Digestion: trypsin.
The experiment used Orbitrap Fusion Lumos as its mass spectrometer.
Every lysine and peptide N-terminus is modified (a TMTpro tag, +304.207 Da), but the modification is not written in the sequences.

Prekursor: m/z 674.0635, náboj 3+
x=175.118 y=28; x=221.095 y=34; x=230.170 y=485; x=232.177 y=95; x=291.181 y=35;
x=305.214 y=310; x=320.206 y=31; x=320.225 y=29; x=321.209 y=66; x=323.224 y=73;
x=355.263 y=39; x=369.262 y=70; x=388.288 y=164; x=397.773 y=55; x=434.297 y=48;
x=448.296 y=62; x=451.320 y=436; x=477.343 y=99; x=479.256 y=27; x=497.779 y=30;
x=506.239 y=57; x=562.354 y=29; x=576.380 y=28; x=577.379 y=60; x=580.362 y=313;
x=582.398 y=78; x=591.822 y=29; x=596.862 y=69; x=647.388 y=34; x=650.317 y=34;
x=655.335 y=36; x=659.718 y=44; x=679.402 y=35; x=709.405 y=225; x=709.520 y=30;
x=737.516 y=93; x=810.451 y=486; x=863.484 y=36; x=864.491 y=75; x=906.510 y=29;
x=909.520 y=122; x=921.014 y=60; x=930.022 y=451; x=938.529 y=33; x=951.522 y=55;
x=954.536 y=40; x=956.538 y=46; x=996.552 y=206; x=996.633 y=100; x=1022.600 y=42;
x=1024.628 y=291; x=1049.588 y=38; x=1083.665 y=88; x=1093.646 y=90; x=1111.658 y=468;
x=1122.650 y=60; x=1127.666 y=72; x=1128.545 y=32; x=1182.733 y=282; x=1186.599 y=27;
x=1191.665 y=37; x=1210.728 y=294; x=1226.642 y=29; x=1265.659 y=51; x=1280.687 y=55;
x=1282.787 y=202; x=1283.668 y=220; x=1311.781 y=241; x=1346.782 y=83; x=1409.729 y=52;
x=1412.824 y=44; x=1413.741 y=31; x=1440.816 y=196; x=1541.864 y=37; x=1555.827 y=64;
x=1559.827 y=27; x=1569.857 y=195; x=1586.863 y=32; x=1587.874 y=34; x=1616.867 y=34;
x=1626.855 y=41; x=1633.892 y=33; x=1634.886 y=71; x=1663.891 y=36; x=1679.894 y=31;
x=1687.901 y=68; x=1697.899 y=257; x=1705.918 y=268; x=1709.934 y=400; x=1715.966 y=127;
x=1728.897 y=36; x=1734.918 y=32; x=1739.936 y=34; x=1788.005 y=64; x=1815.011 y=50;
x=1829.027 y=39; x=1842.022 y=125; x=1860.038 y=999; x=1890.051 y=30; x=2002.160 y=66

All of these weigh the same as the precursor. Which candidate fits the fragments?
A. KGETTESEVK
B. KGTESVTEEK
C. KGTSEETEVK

Which one? B, KGTESVTEEK. Series b and y, matched ions: 9 for A, 18 for B and 10 for C.

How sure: high, 99%
Peak annotations:
* 810.451 = y4
* 1111.658 = b5
* 451.320 = y1
* 580.362 = y2
* 305.214 = cleaved tag
* 1210.728 = b6
* 1024.628 = b4
* 1182.733 = a6
* 1311.781 = b7
* 709.405 = y3
* 1283.668 = y9
* 996.552 = y6
* 1440.816 = b8
* 1569.857 = b9
* 909.520 = y5
* 996.633 = a4
* 737.516 = b1
* 1093.646 = b5-H2O
* 1083.665 = a5
* 369.262 = b1(2+)
* 596.862 = b6-H2O(2+)
* 448.296 = b3(2+)
* 397.773 = b2(2+)
* 1265.659 = y9-H2O
* 434.297 = y1-NH3
* 1412.824 = a8
* 1541.864 = a9
* 647.388 = b7-H2O(2+)
* 709.520 = a1
* 562.354 = y2-H2O
* 1226.642 = y8